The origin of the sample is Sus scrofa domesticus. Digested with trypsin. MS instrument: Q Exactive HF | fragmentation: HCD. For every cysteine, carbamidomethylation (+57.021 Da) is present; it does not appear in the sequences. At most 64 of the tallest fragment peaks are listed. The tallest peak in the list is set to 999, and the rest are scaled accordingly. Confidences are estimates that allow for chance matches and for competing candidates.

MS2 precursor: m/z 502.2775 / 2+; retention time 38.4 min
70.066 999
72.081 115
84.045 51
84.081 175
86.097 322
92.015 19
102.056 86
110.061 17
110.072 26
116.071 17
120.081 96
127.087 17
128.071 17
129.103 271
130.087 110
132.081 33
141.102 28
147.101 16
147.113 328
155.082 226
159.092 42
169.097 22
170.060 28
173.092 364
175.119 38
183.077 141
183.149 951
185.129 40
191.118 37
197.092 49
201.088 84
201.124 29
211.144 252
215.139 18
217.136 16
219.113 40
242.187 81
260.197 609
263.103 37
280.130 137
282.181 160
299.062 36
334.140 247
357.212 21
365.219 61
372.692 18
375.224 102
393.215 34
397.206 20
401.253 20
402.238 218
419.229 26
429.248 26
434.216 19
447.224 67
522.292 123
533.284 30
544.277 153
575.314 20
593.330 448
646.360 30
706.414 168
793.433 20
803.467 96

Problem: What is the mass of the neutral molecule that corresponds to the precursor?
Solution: Neutral mass: 1002.540 Da; formula: (m/z − 1.00728) × 2.

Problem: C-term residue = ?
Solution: Lysine (K)

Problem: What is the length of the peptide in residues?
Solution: 9 amino acid residues.

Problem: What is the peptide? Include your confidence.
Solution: EAPIAFDLK, probability 0.99

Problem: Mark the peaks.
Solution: Imm-P (70.066) | PI-CO internal (183.149) | y2 (260.197) | y5 (593.330) | a2 (173.092) | y1 (147.113) | Imm-L/I (86.097) | y1-H2O (129.103) | PI internal (211.144) | AFD internal (334.140) | y7++ (402.238) | Imm-K-NH3 (84.081) | y6 (706.414) | API internal (282.181) | PIAFD internal (544.277) | b2-H2O (183.077) | b3-H2O (280.130) | y4 (522.292) | y1-NH3 (130.087) | y3 (375.224) | y7 (803.467) | Imm-F (120.081) | a1 (102.056) | b2 (201.088) | y2-H2O (242.187) | IAFD internal (447.224) | Imm-E-H2O (84.045) | AF internal (219.113) | IA internal (185.129) | FD internal (263.103) | AF-CO internal (191.118) | b4-H2O (393.215) | AP-CO internal (141.102) | PIAF internal (429.248) | AP internal (169.097) | y3-H2O (357.212) | y5-H2O (575.314)

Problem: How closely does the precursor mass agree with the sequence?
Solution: Theory gives m/z 502.2766; the error is then +1.8 ppm.

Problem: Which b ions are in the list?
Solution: b2.

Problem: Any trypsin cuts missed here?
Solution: The peptide contains none.

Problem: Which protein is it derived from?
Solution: Ig-like domain-containing protein (A0A8D2BNP2), residues 4562 to 4570 (other genes whose proteins hold it: 19).